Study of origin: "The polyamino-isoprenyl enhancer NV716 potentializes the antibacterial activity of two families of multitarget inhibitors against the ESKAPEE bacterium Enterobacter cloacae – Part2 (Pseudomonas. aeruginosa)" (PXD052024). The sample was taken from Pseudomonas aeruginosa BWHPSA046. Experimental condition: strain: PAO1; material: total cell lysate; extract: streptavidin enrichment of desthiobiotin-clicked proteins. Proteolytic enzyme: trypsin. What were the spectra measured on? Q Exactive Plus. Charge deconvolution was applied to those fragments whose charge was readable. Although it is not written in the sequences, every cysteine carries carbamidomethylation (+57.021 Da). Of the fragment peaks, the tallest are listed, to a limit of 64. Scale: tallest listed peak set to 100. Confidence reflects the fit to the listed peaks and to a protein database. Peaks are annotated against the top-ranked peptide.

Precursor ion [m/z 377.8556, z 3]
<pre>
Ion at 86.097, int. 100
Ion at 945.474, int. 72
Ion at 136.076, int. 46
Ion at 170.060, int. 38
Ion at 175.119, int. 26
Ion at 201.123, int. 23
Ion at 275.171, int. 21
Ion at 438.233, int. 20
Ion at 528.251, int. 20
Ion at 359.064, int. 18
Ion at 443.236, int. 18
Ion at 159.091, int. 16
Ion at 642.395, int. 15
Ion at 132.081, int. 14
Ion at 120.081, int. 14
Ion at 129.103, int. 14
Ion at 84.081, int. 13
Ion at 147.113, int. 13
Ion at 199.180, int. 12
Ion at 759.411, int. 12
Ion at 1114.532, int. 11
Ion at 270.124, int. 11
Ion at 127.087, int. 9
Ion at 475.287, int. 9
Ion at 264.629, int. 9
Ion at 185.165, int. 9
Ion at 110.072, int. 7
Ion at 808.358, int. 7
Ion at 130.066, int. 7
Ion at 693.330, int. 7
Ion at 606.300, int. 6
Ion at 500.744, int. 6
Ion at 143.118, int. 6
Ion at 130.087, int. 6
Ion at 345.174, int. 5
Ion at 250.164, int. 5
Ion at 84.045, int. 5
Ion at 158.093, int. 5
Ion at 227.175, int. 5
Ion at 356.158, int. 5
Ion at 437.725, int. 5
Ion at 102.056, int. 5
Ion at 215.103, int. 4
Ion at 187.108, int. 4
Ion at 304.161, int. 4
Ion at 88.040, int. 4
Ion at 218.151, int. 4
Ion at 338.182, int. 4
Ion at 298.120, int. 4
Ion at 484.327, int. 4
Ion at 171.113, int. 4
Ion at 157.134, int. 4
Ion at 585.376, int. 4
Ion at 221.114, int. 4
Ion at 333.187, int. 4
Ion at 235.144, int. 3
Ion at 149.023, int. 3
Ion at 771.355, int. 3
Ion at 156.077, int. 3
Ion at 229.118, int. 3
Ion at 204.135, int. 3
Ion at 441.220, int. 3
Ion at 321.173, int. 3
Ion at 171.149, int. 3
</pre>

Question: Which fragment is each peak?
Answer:
y_1 175.12
y_2 304.16
y_6 759.41
y_7 2+ 437.73
y_8 945.47
y_1-NH3 158.09
immonium E-H2O 84.05
immonium L/I 86.10
immonium D 88.04
immonium E 102.06
immonium W 159.09

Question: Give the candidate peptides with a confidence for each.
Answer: {"WADRDAIER": 0.99}

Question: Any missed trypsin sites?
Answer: Missed sites: 1, after R4.

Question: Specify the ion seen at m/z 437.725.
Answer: m/z 437.725 is y_7 2+: the last 7 residues (DRDAIER), charge 2+.

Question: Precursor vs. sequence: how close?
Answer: Referenced to the computed m/z of 377.8562, the error is -1.7 ppm.

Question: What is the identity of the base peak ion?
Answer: The identity of the m/z 86.097 peak is immonium L/I: the immonium ion of leucine or isoleucine.